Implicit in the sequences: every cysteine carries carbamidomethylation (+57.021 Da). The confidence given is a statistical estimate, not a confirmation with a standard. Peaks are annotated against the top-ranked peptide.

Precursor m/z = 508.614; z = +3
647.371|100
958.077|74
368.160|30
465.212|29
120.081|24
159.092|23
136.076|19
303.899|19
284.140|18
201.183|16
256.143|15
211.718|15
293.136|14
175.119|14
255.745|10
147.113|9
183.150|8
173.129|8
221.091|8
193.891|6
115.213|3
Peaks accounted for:
647.37: y6
368.16: b3
120.08: imm F
159.09: imm W
136.08: imm Y
284.14: int(PW)
256.14: int(PW-CO)
147.11: y1
173.13: y3++
221.09: b2
Peptide: YGFIPWLSNTVVK
Match confidence: 90%
Chemical formula: C75H110N16O18; Monoisotopic mass: 1522.8184 Da; Intensity explained: 55%; Bond coverage: 5 of 12; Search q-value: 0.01

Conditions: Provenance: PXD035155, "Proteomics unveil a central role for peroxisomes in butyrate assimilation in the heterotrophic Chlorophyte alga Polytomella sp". Sample origin: Polytomella sp. SAG 198.80. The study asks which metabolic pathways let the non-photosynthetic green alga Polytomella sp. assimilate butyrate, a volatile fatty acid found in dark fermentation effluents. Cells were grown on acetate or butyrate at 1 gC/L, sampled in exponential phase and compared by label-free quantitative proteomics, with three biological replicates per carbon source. Sample conditions: strain: SAG 198.80; material: cells; medium: HAP medium with acetate (1 gC/L); time: exponential growth phase. Protease: trypsin. Spectra were acquired on Q Exactive HF.